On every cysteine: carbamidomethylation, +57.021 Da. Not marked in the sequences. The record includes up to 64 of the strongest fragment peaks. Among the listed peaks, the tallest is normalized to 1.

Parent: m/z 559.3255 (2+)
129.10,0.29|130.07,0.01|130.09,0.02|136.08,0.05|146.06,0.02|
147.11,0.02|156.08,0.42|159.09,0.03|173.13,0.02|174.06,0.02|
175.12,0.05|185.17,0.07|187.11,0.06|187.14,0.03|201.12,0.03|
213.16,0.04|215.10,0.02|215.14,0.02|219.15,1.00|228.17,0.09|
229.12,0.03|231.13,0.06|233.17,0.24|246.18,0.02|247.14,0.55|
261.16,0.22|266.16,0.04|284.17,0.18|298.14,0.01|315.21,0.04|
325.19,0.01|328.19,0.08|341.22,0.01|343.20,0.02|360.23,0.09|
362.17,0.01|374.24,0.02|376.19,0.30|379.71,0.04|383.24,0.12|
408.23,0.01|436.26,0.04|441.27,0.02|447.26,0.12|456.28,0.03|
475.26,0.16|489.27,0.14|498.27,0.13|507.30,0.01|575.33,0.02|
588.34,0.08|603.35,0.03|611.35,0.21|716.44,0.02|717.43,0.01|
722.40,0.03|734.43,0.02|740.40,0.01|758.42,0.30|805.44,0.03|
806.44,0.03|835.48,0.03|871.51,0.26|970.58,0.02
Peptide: FVIFLDVKH, near certain, 99%
Formula: C56H84N12O12; Share of listed intensity explained: 80%; Bond coverage: 8 of 8; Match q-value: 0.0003; Source protein: Alpha-crystallin A chain (CRYAA, P02489); Residues: 71-79; Protein's organism: Homo sapiens
What each peak is:
129.10,0.29 = unassigned|130.07,0.01 = unassigned|130.09,0.02 = unassigned|136.08,0.05 = unassigned|146.06,0.02 = unassigned|
147.11,0.02 = unassigned|156.08,0.42 = y1|159.09,0.03 = unassigned|173.13,0.02 = unassigned|174.06,0.02 = unassigned|
175.12,0.05 = unassigned|185.17,0.07 = internal VI-CO|187.11,0.06 = internal DV-CO|187.14,0.03 = unassigned|201.12,0.03 = internal LD-CO|
213.16,0.04 = internal VI|215.10,0.02 = internal DV|215.14,0.02 = unassigned|219.15,1.00 = a2|228.17,0.09 = internal VK|
229.12,0.03 = internal LD|231.13,0.06 = unassigned|233.17,0.24 = internal IF-CO|246.18,0.02 = unassigned|247.14,0.55 = b2|
261.16,0.22 = internal IF|266.16,0.04 = y2-H2O|284.17,0.18 = y2|298.14,0.01 = unassigned|315.21,0.04 = unassigned|
325.19,0.01 = unassigned|328.19,0.08 = internal LDV|341.22,0.01 = unassigned|343.20,0.02 = internal DVK|360.23,0.09 = b3|
362.17,0.01 = unassigned|374.24,0.02 = internal IFL|376.19,0.30 = internal FLD|379.71,0.04 = y6²⁺|383.24,0.12 = y3|
408.23,0.01 = unassigned|436.26,0.04 = y7²⁺|441.27,0.02 = unassigned|447.26,0.12 = unassigned|456.28,0.03 = internal LDVK|
475.26,0.16 = internal FLDV|489.27,0.14 = internal IFLD|498.27,0.13 = y4|507.30,0.01 = b4|575.33,0.02 = unassigned|
588.34,0.08 = unassigned|603.35,0.03 = unassigned|611.35,0.21 = y5|716.44,0.02 = unassigned|717.43,0.01 = unassigned|
722.40,0.03 = unassigned|734.43,0.02 = unassigned|740.40,0.01 = unassigned|758.42,0.30 = y6|805.44,0.03 = unassigned|
806.44,0.03 = unassigned|835.48,0.03 = unassigned|871.51,0.26 = y7|970.58,0.02 = y8

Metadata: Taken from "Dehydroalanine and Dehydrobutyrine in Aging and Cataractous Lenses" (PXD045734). Organism of origin: Homo sapiens. Protease: trypsin. Spectra from Q Exactive, fragmentation method HCD.